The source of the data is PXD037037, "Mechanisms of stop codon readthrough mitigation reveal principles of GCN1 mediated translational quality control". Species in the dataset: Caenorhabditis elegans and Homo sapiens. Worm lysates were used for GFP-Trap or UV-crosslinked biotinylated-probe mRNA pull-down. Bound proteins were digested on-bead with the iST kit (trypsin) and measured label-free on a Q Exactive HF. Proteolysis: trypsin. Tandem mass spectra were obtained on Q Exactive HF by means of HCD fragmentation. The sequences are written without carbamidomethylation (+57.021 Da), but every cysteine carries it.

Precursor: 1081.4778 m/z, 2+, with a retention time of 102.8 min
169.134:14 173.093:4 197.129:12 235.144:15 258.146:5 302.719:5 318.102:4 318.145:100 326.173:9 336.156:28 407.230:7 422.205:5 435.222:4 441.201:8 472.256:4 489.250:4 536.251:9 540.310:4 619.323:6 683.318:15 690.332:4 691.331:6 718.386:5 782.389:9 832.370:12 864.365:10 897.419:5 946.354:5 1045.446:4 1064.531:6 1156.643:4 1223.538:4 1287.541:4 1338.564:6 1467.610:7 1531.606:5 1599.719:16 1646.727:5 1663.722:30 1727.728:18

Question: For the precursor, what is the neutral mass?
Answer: 2160.941 Da, the result of (m/z minus 1.00728) times 2.

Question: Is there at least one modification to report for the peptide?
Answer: Yep: oxidation on M10 and oxidation on M16.

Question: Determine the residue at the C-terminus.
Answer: Lysine [K].

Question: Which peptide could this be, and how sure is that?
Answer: ATYVPVEDNM(+15.99)EDVFNM(+15.99)QK (confidence 99%)

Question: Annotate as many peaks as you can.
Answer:
  422.205 y3
  536.251 y4
  683.318 y5
  782.389 y6
  897.419 y7
  1287.541 y10
  1531.606 y12
  1727.728 y14
  864.365 y14++
  173.093 b2
  336.156 b3
  435.222 b4
  258.146 y2-NH3
  619.323 y5-CH4SO
  718.386 y6-CH4SO
  1223.538 y10-CH4SO
  1338.564 y11-CH4SO
  1467.610 y12-CH4SO
  1663.722 y14-CH4SO
  832.370 y14-CH4SO++
  318.145 b3-H2O
  407.230 a4
  169.134 int VP-CO
  197.129 int VP
  326.173 int PVE
  441.201 int PVED

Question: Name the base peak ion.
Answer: The annotation at m/z 318.145 is b3-H2O, which stands for the first 3 residues (ATY), charge 1+ after loss of water.

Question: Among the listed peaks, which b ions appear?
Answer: b2, b3 and b4.